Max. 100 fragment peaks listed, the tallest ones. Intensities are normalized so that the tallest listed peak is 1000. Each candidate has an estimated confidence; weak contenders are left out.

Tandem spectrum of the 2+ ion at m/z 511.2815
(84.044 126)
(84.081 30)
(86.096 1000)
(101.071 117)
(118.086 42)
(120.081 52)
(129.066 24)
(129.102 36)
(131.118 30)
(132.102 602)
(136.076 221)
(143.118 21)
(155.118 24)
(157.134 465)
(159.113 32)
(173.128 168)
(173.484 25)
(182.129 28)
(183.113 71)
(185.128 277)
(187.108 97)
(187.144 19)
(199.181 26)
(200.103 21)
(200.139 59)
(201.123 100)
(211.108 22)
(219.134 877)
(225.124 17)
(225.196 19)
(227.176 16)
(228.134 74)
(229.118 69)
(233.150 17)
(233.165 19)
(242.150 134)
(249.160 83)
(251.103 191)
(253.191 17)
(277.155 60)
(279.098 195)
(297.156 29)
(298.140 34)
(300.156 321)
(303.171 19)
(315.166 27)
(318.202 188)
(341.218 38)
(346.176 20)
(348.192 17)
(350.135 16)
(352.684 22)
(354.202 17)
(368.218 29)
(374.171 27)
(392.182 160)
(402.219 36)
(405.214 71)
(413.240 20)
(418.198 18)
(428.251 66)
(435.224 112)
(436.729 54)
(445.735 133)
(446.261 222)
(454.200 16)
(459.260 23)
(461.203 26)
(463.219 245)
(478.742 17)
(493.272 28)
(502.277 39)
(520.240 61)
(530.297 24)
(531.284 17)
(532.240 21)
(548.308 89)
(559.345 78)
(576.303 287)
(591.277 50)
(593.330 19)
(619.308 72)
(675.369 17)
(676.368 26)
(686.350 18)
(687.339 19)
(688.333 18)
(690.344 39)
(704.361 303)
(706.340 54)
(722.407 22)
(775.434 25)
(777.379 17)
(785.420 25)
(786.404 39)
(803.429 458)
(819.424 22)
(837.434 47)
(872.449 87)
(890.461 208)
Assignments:
ion	m/z
y_1	132.102
y_2	219.134
y_3	318.202
y_4	446.261
y_5	559.345
y_6	722.407
y_7	837.434
b_2	185.128
b_3	300.156
b_4	463.219
b_5	576.303
b_6	704.361
b_7	803.429
b_8	890.461
y_2-H2O	201.123
y_4-H2O	428.251
y_7-H2O	819.424
b_6-H2O	686.350
b_6-NH3	687.339
b_7-H2O	785.420
b_7-NH3	786.404
b_8-H2O	872.449
a_2	157.134
a_4	435.224
a_5	548.308
a_6	676.368
a_7	775.434
precursor-H2O²⁺	502.277
int(VS-CO)	159.113
int(VS)	187.108
int(QV-CO)	200.139
int(QV)	228.134
int(LD)	229.118
int(LQ)	242.150
int(YL-CO)	249.160
int(DY-CO)	251.103
int(YL)	277.155
int(DY)	279.098
int(QVS-H2O)	297.156
int(QVS)	315.166
int(LQV)	341.218
int(LDY)	392.182
int(YLQ)	405.214
int(DYLQ)	520.240
Q-NH3 immonium	84.044
L/I immonium	86.096
Q immonium	101.071
Y immonium	136.076
Possible sequences:
1. ALDYLQVSL, very high
Share of listed intensity explained: 83% | Cleavages seen: 7 of 8 | Taxon: Homo sapiens

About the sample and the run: Sample: Homo sapiens. Recorded for this sample: run type: fraction series; strain: SK-N-MC expressing HLA-A*02:01; material: cells; health: Ewing sarcoma; treatment: interferon gamma; dose: 100 IU/mL; time: 24 h; extract: HLA class I peptides (bb7.2 immunoprecipitation); fraction: 9. The experiment did not involve protease digestion of the sample. Fragmentation by HCD; spectra measured on Orbitrap Fusion.